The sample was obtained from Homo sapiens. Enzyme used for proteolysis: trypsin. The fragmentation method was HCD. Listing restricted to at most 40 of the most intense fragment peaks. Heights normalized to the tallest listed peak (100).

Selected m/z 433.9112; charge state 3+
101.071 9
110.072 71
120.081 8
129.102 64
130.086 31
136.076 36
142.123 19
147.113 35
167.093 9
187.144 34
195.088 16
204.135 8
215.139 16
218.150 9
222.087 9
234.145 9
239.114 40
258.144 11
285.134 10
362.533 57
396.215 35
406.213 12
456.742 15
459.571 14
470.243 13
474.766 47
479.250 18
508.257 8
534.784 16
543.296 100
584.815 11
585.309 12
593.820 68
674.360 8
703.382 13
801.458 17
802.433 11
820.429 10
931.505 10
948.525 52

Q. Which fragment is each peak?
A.
imm. Q	101.071
imm. H	110.072
imm. F	120.081
y1-H2O	129.102
y1-NH3	130.086
y1	147.113
a2	187.144
b2	215.139
int. TH	239.114
y2-NH3	258.144
int. HF	285.134
y8^3+	362.533
y9^3+	396.215
y7^2+	474.766
y8-NH3^2+	534.784
y8^2+	543.296
y9-H2O^2+	584.815
y9-NH3^2+	585.309
y9^2+	593.820
y6	801.458
y7-NH3	931.505
y7	948.525

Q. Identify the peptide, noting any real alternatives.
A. ITHFERLQQK
Confidence: 0.99